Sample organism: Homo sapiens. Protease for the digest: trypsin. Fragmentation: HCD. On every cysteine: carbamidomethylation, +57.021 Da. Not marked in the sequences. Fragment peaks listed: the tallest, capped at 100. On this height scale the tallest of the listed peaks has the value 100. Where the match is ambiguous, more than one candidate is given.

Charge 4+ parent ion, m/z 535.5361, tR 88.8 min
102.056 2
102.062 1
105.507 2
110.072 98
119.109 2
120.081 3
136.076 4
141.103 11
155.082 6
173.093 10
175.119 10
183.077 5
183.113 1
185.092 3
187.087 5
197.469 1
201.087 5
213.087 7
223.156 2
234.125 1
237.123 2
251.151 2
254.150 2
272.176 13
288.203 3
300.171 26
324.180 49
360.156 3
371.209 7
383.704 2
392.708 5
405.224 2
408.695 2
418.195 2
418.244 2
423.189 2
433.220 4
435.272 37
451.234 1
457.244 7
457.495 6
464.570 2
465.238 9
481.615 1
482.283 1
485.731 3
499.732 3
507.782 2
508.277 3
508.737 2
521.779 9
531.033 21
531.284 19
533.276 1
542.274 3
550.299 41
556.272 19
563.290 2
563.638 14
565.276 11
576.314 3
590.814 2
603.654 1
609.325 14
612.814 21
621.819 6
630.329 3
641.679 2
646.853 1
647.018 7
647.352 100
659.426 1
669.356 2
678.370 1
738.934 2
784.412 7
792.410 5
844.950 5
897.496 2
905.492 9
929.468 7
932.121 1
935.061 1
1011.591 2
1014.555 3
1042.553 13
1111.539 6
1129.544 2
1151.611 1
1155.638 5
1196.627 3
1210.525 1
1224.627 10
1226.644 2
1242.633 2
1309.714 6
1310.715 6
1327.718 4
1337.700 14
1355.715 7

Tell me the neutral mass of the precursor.
Mass (neutral) 2138.115 Da, computed as (m/z − 1.00728) × 4.

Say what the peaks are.
ion	m/z
a_1	102.056
imm(H)	110.072
imm(F)	120.081
imm(Y)	136.076
a_2	173.093
y_1	175.119
b_2-18	183.077
int PD-28	185.092
b_2	201.087
int PD	213.087
int LH-28	223.156
int LH	251.151
y_2	288.203
y_5^2+	324.180
int PDF	360.156
y_6-18^2+	383.704
y_6^2+	392.708
b_7-18^2+	418.195
y_3-17	418.244
b_4-18	433.220
y_3	435.272
b_4	451.234
y_14^4+	457.244
y_14^4+ iso1	457.495
y_11^3+	481.615
b_8-18^2+	499.732
b_8^2+	508.737
p-18^4+	531.033
p-17^4+	531.284
y_4-17	533.276
y_4	550.299
b_9-18^2+	556.272
y_13^3+	563.638
b_9^2+	565.276
y_14^3+	609.325
b_10-18^2+	612.814
b_10^2+	621.819
y_5-17	630.329
y_15^3+	647.018
y_5	647.352
b_11-18^2+	669.356
y_6	784.412
y_13^2+	844.950
y_7	897.496
b_9-18	1111.539
b_9	1129.544
b_10-18	1224.627
b_10	1242.633
a_11	1327.718
b_11-18	1337.700
b_11	1355.715

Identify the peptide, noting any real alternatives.
EALHMDRYLLLHPDFLR
Confidence: secure, 99%
Close rivals: n/a